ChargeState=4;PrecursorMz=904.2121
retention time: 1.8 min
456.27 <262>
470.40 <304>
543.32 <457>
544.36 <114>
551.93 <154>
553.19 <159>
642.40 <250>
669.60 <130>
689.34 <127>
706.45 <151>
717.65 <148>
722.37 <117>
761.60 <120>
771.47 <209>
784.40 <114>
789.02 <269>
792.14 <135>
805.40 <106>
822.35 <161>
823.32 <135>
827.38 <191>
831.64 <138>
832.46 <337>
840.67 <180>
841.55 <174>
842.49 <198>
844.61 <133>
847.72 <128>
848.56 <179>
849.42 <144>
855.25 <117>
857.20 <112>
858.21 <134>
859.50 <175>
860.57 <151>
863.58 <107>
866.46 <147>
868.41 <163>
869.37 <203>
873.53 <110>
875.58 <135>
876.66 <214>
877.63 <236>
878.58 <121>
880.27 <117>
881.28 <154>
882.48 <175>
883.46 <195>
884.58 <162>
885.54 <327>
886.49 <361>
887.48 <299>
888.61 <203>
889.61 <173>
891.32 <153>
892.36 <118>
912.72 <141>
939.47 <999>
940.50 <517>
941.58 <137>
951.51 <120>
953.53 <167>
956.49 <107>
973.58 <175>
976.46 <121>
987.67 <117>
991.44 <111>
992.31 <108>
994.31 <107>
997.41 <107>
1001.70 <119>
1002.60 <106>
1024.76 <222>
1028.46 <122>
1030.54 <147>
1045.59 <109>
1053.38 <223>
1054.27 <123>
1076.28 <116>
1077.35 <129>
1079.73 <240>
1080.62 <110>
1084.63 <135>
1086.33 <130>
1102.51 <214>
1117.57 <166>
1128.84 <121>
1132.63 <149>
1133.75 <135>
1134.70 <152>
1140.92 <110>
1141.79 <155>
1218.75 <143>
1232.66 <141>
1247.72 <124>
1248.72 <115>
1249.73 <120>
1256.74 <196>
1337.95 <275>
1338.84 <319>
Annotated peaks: 456.27 y4 | 543.32 y5 +S | 642.40 y6 +V | 771.47 y7 +E | 842.49 y8 +A | 939.47 y9 +P | 470.40 y9 2+ | 1102.51 y10 +Y | 1141.79 y20 2+ | 832.46 b7 | 1337.95 b23 2+ | 1084.63 b19 2+ or y10-H2O | 544.36 y5 isotope | 940.50 y9 isotope
Possible identities:
  IVTEIFEEVAEAHLIQPTFITEYPAEVSPLAR selected as M+1 (prob. 0.30)
  IVTEIFEEVAEAHLIQ(+0.98)PTFITEYPAEVSPLAR (prob. 0.20)
  other (prob. 0.50)
Deamidation and a 13C precursor both add about 1 Da.

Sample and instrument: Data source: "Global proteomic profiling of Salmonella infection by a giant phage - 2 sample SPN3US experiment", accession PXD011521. The digesting enzyme was trypsin. The measurements were made on LTQ Orbitrap Velos. Fragment tolerance: 0.5 m/z.